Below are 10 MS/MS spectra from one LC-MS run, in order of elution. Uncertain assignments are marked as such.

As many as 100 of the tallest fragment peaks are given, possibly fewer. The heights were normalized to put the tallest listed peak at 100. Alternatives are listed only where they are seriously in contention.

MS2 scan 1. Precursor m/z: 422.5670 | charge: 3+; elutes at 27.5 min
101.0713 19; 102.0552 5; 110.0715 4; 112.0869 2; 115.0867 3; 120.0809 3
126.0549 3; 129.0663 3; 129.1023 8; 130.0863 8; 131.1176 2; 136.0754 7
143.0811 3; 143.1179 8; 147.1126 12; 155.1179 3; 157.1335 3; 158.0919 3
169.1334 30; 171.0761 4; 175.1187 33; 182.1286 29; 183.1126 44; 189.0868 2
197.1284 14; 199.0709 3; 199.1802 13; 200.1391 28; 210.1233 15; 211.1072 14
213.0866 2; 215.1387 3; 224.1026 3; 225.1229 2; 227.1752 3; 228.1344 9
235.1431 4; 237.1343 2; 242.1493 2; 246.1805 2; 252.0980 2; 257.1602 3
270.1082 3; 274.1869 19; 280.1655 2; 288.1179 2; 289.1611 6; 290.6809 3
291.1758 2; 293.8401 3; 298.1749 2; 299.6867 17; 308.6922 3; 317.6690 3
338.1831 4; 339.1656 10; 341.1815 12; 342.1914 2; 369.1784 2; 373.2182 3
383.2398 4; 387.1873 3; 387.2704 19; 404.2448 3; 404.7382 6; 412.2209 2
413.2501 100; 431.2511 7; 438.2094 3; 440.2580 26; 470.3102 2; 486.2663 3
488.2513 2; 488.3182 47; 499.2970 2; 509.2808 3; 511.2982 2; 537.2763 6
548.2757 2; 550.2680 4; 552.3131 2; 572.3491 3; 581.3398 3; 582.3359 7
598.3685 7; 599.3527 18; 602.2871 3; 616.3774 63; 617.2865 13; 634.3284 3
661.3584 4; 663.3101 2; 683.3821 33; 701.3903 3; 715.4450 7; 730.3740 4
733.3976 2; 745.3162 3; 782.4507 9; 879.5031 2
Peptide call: ESAVPVTAQHVK [near certain, 99%]
Mass error: +1.3 ppm; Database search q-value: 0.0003
Identified fragments: y1 (147.1126) | y2 (246.1805) | y3 (383.2398) | y4 (511.2982) | y5 (582.3359) | y6 (683.3821) | y6++ (342.1914) | y7 (782.4507) | y8 (879.5031) | y8++ (440.2580) | b3 (288.1179) | b4 (387.1873) | y1-H2O (129.1023) | y1-NH3 (130.0863) | y8-H2O++ (431.2511) | b2-H2O (199.0709) | b3-H2O (270.1082) | b4-H2O (369.1784) | a1 (102.0552) | a2 (189.0868) | immonium Q (101.0713) | immonium H (110.0715)
Probably mixed in: QVQTLVR, 2+, precursor 422.26. Ions: y1 (175.1187) | b2 (228.1344) | y2 (274.1869) | y3 (387.2704) | y4 (488.3182) | y5 (616.3774) | y6 (715.4450)

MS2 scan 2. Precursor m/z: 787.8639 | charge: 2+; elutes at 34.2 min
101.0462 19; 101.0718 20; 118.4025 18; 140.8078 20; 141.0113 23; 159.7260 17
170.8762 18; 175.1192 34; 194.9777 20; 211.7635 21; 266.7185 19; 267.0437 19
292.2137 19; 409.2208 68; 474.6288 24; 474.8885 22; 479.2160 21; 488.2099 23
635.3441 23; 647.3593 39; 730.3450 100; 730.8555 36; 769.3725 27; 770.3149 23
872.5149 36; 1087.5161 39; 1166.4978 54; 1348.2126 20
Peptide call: DSERPSQPPGDSFR [very likely, 90%]
Mass error: +0.7 ppm; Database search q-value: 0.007
Identified fragments: y1 (175.1192) | y3 (409.2208) | y10 (1087.5161) | y13++ (730.3450) | b4 (488.2099) | b11 (1166.4978) | immonium Q (101.0718)

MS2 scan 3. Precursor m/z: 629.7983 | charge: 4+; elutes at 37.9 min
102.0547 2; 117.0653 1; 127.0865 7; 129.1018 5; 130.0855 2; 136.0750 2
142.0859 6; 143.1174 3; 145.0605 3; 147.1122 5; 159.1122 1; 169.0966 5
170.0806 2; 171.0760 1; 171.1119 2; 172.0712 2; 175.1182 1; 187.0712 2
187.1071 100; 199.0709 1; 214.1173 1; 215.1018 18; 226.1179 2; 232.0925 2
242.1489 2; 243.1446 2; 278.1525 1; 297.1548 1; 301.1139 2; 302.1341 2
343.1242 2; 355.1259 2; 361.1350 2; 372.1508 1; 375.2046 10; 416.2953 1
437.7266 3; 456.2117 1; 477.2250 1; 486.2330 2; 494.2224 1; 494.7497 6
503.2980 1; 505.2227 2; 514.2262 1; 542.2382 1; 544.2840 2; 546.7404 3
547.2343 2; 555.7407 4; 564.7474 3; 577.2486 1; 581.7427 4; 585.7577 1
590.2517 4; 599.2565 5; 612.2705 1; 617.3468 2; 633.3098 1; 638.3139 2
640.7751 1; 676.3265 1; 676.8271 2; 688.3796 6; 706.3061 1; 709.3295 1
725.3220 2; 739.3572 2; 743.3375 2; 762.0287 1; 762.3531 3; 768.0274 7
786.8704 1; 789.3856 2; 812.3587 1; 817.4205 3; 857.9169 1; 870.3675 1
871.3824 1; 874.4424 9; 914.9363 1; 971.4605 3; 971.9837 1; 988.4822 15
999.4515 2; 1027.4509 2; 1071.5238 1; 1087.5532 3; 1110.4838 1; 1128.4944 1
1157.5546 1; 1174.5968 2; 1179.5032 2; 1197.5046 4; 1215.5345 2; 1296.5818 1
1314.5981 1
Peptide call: DVSGSELNHSTNTSVNGEANKPMK [near certain, 99%]
Mass error: +1.3 ppm; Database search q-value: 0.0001
Identified fragments: y1 (147.1122) | y2 (278.1525) | y3 (375.2046) | y4 (503.2980) | y5 (617.3468) | y6 (688.3796) | y7 (817.4205) | y8 (874.4424) | y8++ (437.7266) | y9 (988.4822) | y9++ (494.7497) | y10 (1087.5532) | y10++ (544.2840) | y11 (1174.5968) | y12++ (638.3139) | y15++ (789.3856) | y16++ (857.9169) | y17++ (914.9363) | y18++ (971.4605) | y22+++ (768.0274) | b2 (215.1018) | b3 (302.1341) | y1-H2O (129.1018) | y1-NH3 (130.0855) | y9-NH3++ (486.2330) | y11-NH3 (1157.5546) | b10-NH3++ (505.2227) | b11-NH3 (1110.4838) | b11-NH3++ (555.7407) | b12-H2O++ (612.2705) | b14-H2O++ (706.3061) | a2 (187.1071) | int. SG-CO (117.0653) | int. SG (145.0605) | int. NG (172.0712) | int. GE (187.0712) | int. VN (214.1173) | int. SGS (232.0925) | int. NK (243.1446) | int. NGE (301.1139) | int. SGSE (361.1350) | int. NGEA (372.1508) | immonium E (102.0547)

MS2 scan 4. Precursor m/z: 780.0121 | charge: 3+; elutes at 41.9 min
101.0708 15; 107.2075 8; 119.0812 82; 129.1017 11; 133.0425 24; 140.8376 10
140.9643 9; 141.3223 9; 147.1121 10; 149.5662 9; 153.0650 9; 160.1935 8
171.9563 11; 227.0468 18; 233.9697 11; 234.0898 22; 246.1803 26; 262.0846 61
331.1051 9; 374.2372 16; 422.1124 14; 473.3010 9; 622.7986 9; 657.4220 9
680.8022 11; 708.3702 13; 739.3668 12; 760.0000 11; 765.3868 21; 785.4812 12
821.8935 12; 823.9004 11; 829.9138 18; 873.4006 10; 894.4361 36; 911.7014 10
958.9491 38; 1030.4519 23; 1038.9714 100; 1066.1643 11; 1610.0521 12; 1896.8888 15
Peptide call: TC[Carbamidomethyl]C[Carbamidomethyl]EEENREGC[Carbamidomethyl]QQALVQVK [near certain, 99%]
Mass error: -0.1 ppm; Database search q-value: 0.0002; Taxon: Marchantia polymorpha
Identified fragments: y1 (147.1121) | y2 (246.1803) | y3 (374.2372) | y4 (473.3010) | y6 (657.4220) | y7 (785.4812) | y12++ (708.3702) | y13++ (765.3868) | y14++ (829.9138) | y15++ (894.4361) | y16++ (958.9491) | y17++ (1038.9714) | b2 (262.0846) | b3 (422.1124) | y1-H2O (129.1017) | y17-NH3++ (1030.4519) | a2 (234.0898) | immonium Q (101.0708) | immonium C(cam) (133.0425)

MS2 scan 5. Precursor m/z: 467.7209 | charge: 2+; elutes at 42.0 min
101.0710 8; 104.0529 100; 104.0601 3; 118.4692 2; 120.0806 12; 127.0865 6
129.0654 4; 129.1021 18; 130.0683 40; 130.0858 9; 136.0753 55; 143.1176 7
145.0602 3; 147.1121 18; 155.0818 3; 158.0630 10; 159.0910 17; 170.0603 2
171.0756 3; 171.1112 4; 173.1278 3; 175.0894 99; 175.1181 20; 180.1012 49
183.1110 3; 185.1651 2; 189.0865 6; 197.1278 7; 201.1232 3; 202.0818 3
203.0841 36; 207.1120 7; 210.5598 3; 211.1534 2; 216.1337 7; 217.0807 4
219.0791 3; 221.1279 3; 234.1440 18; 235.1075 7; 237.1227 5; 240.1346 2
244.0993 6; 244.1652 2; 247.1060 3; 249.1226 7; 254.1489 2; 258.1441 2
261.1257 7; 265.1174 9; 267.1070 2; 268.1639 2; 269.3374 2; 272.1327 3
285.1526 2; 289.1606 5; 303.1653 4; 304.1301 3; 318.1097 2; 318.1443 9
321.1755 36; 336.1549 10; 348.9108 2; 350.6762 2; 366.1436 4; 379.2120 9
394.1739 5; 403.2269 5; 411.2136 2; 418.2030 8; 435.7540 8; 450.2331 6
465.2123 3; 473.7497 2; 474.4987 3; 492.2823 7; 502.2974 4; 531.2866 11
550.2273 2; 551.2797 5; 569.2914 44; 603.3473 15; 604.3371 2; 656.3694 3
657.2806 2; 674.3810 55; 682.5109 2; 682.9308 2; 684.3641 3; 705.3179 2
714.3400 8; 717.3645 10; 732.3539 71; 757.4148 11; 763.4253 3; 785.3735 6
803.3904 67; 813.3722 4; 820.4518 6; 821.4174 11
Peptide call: MAYTFSSK [near certain, 99%]
Mass error: +0.7 ppm; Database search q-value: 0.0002; Taxon: Marchantia polymorpha
Identified fragments: y1 (147.1121) | y2 (234.1440) | y3 (321.1755) | y5 (569.2914) | y5++ (285.1526) | y6 (732.3539) | y7 (803.3904) | b2 (203.0841) | b3 (366.1436) | y1-H2O (129.1021) | y1-NH3 (130.0858) | y2-H2O (216.1337) | y3-H2O (303.1653) | y4-H2O (450.2331) | y5-H2O (551.2797) | y6-H2O (714.3400) | y7-H2O (785.3735) | a2 (175.0894) | int. AY-CO (207.1120) | int. TF-CO (221.1279) | int. AY (235.1075) | int. YT-CO (237.1227) | int. YT-H2O (247.1060) | int. TF (249.1226) | int. YT (265.1174) | int. AYT-H2O (318.1443) | int. AYT (336.1549) | immonium M (104.0529) | immonium F (120.0806) | immonium Y (136.0753)

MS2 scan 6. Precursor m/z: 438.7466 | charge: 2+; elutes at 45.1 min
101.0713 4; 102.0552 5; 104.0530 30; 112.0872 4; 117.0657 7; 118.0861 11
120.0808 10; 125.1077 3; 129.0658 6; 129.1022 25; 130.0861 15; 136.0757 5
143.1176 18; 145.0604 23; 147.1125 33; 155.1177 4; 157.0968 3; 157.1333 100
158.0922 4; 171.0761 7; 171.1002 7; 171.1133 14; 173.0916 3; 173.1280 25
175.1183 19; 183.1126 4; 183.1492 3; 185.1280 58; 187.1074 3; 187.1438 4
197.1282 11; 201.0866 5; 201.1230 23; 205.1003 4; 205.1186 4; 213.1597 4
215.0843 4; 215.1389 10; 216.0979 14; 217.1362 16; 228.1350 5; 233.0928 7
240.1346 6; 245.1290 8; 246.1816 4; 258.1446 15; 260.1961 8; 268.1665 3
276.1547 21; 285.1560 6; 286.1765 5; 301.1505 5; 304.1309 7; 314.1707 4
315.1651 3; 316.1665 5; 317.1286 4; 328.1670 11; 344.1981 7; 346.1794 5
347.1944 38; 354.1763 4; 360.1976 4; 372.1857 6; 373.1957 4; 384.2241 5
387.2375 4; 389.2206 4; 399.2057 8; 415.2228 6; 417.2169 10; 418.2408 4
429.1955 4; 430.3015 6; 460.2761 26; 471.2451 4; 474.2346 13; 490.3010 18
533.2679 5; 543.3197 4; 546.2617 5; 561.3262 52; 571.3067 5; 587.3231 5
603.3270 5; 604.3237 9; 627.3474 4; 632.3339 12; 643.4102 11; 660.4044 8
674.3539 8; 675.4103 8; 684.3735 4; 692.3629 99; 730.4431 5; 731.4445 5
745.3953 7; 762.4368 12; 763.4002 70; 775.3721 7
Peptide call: LAMTIAEK [near certain, 99%]
Mass error: +0.0 ppm; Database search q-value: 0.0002; Taxon: Marchantia polymorpha
Identified fragments: y1 (147.1125) | y2 (276.1547) | y3 (347.1944) | y4 (460.2761) | y5 (561.3262) | y6 (692.3629) | y7 (763.4002) | b2 (185.1280) | b3 (316.1665) | b4 (417.2169) | y1-H2O (129.1022) | y1-NH3 (130.0861) | y2-H2O (258.1446) | y6-H2O (674.3539) | y7-H2O (745.3953) | y7-H2O++ (373.1957) | b4-H2O (399.2057) | a2 (157.1333) | a4 (389.2206) | int. AE-CO (173.0916) | int. TI-CO (187.1438) | int. TI-H2O (197.1282) | int. AE (201.0866) | int. MT-CO (205.1003) | int. MT-H2O (215.0843) | int. TI (215.1389) | int. MT (233.0928) | int. TIA-H2O (268.1665) | int. TIA (286.1765) | int. AMT (304.1309) | int. IAE (314.1707) | int. MTI-H2O (328.1670) | int. MTI (346.1794) | immonium E (102.0552) | immonium M (104.0530)

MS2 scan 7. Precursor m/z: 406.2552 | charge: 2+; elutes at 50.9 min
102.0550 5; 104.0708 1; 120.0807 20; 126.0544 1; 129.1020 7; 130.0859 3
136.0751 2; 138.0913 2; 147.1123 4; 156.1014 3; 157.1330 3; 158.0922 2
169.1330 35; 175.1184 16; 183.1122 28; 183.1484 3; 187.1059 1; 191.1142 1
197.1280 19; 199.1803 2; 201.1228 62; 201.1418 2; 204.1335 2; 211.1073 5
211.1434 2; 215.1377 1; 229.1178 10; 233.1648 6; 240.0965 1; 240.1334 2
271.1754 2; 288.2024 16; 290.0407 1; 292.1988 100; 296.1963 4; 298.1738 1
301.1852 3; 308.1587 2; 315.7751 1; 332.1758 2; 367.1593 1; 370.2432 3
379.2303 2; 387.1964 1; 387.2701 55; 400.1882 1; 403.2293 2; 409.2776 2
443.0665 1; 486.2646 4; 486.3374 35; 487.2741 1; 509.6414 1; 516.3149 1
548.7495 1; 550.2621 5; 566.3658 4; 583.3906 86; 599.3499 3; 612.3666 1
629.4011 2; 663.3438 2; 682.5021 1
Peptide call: EVPVVLR [near certain, 99%]
Mass error: -0.6 ppm; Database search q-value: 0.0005; Taxon: Marchantia polymorpha
Identified fragments: y1 (175.1184) | y2 (288.2024) | y3 (387.2701) | y4 (486.3374) | y5 (583.3906) | y5++ (292.1988) | b2 (229.1178) | y1-NH3 (158.0922) | y2-NH3 (271.1754) | y3-NH3 (370.2432) | y5-NH3 (566.3658) | b2-H2O (211.1073) | b3-H2O (308.1587) | a1 (102.0550) | a2 (201.1228) | a3 (298.1738) | int. VP-CO (169.1330) | int. VP (197.1280) | int. VPV (296.1963) | int. PVVL (409.2776)

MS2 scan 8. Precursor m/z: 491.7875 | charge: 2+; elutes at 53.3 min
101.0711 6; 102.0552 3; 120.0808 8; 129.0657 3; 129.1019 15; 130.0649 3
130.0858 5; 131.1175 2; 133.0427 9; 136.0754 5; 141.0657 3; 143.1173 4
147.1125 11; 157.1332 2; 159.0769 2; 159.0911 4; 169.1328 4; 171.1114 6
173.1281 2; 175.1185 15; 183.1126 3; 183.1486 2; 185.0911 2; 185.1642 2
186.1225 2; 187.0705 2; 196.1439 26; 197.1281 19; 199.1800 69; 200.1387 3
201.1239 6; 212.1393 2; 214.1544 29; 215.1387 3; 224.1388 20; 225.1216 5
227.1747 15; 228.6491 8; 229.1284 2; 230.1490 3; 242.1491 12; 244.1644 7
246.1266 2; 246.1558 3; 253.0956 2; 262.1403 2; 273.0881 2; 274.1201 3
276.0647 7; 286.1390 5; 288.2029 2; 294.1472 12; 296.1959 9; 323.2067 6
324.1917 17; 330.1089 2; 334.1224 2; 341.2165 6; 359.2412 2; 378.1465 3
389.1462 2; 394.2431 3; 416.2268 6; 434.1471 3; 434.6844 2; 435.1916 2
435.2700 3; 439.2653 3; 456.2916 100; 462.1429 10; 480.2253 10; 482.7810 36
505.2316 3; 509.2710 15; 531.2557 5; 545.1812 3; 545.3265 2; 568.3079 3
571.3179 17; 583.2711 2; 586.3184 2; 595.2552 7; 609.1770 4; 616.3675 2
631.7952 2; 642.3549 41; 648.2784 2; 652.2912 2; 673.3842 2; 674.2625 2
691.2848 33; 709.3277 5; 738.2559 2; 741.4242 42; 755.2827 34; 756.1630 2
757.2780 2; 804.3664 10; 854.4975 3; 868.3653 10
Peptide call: QLVADPIAR [near certain, 99%]
Mass error: -0.3 ppm; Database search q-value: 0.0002
Identified fragments: y1 (175.1185) | y2 (246.1558) | y3 (359.2412) | y4 (456.2916) | y4++ (228.6491) | y5 (571.3179) | y6 (642.3549) | y7 (741.4242) | b2 (242.1491) | b3 (341.2165) | y2-NH3 (229.1284) | y4-NH3 (439.2653) | b2-H2O (224.1388) | b2-NH3 (225.1216) | b3-H2O (323.2067) | b3-NH3 (324.1917) | b4-H2O (394.2431) | b5-H2O (509.2710) | a1 (101.0711) | a2 (214.1544) | prec-H2O++ (482.7810) | int. VA-CO (143.1173) | int. AD-CO (159.0769) | int. VA (171.1114) | int. AD (187.0705) | int. VAD (286.1390)
Probably mixed in: LLC[Carbamidomethyl]DWM[Oxidation]K, 2+, precursor 491.23. Ions: y1 (147.1125) | b2 (227.1747) | y2 (294.1472) | y3 (480.2253) | y4 (595.2552) | y5 (755.2827) | y6 (868.3653)

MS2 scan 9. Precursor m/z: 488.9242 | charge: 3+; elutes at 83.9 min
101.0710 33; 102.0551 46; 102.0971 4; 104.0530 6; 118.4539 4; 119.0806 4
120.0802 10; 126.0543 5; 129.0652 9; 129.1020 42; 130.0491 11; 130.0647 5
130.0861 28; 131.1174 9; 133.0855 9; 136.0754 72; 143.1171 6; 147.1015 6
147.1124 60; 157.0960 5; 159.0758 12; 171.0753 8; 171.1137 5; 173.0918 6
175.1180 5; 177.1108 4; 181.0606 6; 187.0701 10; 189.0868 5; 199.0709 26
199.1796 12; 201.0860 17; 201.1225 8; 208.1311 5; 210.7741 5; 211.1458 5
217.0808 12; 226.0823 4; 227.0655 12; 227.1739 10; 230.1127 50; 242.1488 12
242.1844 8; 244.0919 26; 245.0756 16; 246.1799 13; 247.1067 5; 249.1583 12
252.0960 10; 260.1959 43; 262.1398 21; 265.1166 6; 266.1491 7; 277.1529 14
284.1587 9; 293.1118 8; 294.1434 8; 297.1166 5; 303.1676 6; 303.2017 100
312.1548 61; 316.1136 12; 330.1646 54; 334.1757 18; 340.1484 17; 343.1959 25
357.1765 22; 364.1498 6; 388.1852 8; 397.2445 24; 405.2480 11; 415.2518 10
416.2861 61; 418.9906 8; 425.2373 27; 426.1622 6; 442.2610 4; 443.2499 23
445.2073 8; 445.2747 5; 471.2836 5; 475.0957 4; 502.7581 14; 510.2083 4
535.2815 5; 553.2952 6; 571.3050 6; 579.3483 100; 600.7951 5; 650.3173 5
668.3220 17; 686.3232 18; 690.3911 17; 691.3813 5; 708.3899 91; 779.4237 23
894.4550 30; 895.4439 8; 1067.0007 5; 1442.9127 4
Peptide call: ESLLQDAEYIGVK [near certain, 99%]
Mass error: -0.0 ppm; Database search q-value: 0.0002
Identified fragments: y1 (147.1124) | y2 (246.1799) | y3 (303.2017) | y4 (416.2861) | y5 (579.3483) | y6 (708.3899) | y7 (779.4237) | y8 (894.4550) | b2 (217.0808) | b3 (330.1646) | b4 (443.2499) | b5 (571.3050) | y1-H2O (129.1020) | y1-NH3 (130.0861) | y9-H2O++ (502.7581) | b2-H2O (199.0709) | b3-H2O (312.1548) | b4-H2O (425.2373) | b5-H2O (553.2952) | b6-H2O (668.3220) | a1 (102.0551) | a2 (189.0868) | a4 (415.2518) | int. IG-CO (143.1171) | int. GV (157.0960) | int. DA-CO (159.0758) | int. IG (171.1137) | int. AE-CO (173.0918) | int. DA (187.0701) | int. LL-CO (199.1796) | int. AE (201.0860) | int. SL (201.1225) | int. LL (227.1739) | int. LQ (242.1488) | int. QD (244.0919) | int. YI-CO (249.1583) | int. EY-CO (265.1166) | int. YI (277.1529) | int. EY (293.1118) | int. DAE (316.1136) | int. YIG (334.1757) | int. LQD (357.1765) | int. AEY (364.1498) | int. SLLQ (442.2610) | immonium Q (101.0710) | immonium Y (136.0754)

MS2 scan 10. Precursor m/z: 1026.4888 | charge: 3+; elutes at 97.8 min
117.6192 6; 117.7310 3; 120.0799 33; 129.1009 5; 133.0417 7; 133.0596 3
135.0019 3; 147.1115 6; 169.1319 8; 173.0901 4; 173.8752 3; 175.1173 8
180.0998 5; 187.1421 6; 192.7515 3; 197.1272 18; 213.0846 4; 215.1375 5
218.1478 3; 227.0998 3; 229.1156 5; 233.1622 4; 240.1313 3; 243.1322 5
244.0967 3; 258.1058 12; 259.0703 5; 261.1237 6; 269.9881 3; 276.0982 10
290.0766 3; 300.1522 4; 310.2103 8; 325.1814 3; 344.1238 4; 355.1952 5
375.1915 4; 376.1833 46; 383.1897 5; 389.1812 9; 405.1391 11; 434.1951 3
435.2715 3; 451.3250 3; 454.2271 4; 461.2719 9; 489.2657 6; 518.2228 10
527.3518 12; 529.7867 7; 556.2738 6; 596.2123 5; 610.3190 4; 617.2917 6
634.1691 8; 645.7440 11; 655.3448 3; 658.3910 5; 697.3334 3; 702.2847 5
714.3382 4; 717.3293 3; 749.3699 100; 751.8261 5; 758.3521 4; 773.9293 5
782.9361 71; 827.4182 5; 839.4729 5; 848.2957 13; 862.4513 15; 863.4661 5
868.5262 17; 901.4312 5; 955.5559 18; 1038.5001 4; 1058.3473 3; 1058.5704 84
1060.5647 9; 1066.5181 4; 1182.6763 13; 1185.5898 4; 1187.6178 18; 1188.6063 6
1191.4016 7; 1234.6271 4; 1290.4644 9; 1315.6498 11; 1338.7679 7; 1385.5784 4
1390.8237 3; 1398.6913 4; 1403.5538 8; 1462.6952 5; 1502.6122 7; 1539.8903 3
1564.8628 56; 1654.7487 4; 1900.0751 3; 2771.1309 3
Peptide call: TLC[Carbamidomethyl]EDNDPMDVLVLM[Oxidation]QEPVIPGC[Carbamidomethyl]FLR [toss-up, 60%]; or TLC[Carbamidomethyl]EDNDPMDVLVLM[Oxidation]QEPVLPGC[Carbamidomethyl]FLR [long shot, 30%]
Identified fragments (best match): y1 (175.1173) | y3 (435.2715) | y6 (749.3699) | y6++ (375.1915) | y7 (862.4513) | y9 (1058.5704) | y9++ (529.7867) | y10 (1187.6178) | y11 (1315.6498) | y12 (1462.6952) | b2 (215.1375) | b7 (848.2957) | b10 (1191.4016) | b11 (1290.4644) | b12 (1403.5538) | b13 (1502.6122) | b2-H2O (197.1272) | b12-H2O (1385.5784) | a2 (187.1421) | int. PVI (310.2103) | int. DPM (344.1238) | int. LM[Oxidation]Q (389.1812) | int. M[Oxidation]QE (405.1391) | int. QEPV (454.2271) | int. LM[Oxidation]QE (518.2228) | int. PMDVL (556.2738) | int. PMDVLV (655.3448) | immonium F (120.0799) | immonium C(cam) (133.0417)

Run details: Taxonomy: Marchantia polymorpha. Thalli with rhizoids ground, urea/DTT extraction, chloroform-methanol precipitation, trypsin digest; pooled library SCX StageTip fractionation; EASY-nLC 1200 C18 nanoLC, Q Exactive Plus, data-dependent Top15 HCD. Recorded for this sample: run type: fraction series; material: thallus with rhizoids; pooled conditions: Tak-1, Tak-2, Mpfer-1, Mpmri-1; extract: strong cation exchange fractionation; fraction: SCX fraction 6. The proteins had been digested by trypsin. Run on Q Exactive Plus, fragmented with HCD.